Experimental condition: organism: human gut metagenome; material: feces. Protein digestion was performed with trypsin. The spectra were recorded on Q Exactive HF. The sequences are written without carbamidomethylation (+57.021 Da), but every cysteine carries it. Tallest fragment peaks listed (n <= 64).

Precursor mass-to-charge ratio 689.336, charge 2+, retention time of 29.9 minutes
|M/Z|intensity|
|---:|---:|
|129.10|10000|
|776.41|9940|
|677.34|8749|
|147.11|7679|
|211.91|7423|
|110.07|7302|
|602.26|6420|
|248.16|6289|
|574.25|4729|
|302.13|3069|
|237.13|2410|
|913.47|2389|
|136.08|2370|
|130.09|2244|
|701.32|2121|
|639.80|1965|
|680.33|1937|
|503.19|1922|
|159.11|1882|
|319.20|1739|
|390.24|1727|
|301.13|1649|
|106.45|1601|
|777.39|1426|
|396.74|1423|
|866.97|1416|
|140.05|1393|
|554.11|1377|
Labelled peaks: 147.11 [y1 +K] | 248.16 [y2 +T] | 319.20 [y3 +A] | 390.24 [y4 +A] | 677.34 [y7 +TGE] | 776.41 [y8 +V] | 913.47 [y9 +H] | 639.80 [y12^2 +SDY] | 302.13 [b3 +VSD] | 602.26 [b5 +YH] | 701.32 [b6 +V] | 129.10 [y1-18] | 130.09 [y1-17] | 159.11 [a2] | 680.33 [p-18^2] | 237.13 [HV internal] | 301.13 [YH internal] | 503.19 [SDYH internal] | 110.07 [imm. H] | 136.08 [imm. Y]
Assignment: VSDYHVTGEAATK
ID confidence: 0.99
Next best: n/a
Chemical formula: C59H92N16O22; Theoretical neutral mass: 1376.6572 Da; Intensity explained: 80%; Bond coverage: 9 of 12; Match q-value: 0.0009; Residues whose order the peaks leave open: S2-D3, T7-E9